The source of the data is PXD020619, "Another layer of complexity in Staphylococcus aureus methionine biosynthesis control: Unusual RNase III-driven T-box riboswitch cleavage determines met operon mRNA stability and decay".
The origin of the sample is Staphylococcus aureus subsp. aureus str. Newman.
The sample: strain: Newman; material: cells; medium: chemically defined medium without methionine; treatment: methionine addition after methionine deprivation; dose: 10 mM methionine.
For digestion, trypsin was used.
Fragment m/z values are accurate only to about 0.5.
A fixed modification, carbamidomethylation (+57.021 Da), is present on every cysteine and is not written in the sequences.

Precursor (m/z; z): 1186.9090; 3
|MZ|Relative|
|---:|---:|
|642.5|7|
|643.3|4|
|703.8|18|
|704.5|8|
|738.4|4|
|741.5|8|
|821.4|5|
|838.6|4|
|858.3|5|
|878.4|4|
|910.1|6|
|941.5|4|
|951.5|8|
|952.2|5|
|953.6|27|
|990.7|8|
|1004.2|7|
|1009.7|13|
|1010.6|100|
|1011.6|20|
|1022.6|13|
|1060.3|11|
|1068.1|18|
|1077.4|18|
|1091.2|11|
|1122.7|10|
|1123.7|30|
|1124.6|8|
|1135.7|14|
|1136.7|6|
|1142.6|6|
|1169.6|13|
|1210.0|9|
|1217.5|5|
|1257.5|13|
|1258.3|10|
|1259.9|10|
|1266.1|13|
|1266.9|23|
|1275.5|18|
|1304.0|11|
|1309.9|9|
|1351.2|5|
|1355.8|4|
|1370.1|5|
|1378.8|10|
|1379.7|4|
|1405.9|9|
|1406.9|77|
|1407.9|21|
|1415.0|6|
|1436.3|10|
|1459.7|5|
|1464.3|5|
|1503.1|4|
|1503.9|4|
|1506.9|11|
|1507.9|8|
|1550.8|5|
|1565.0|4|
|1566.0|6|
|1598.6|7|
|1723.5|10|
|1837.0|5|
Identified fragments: 642.5 -> y5; 741.5 -> y6; 953.6 -> y8; 1010.6 -> y9; 1123.7 -> y10; 1309.9 -> y11; 1406.9 -> y12; 1565.0 -> y14; 1837.0 -> y17; 1091.2 -> y20^2; 1550.8 -> y28^2; 951.5 -> b8; 1022.6 -> b9; 1135.7 -> b10; 1378.8 -> b12; 1506.9 -> b13; 1077.4 -> b20^2; 1275.5 -> b23^2; 1304.0 -> b24^2; 910.1 -> y17-18^2; 821.4 -> b7-17; 1068.1 -> b20-18^2; 1266.1 -> b23-18^2; 1566.0 -> a14; 1011.6 -> y9 iso1; 1124.6 -> y10 iso1; 1136.7 -> b10 iso1; 1379.7 -> b12 iso1; 1407.9 -> y12 iso1
Peptide: EQSNIEHIAIGWQSEGNTGTPWLGPDVQDLTR(+10)
Chance of being right: 99%
Chemical formula: C148[13C]6H234N40[15N]4O53
Precursor error: +0.0 ppm
Share of listed intensity explained: 64%
Bond coverage: 15 of 31
Source protein: Coproporphyrin III ferrochelatase (cpfC, P64124)
Precursor neutral mass: 3557.705 Da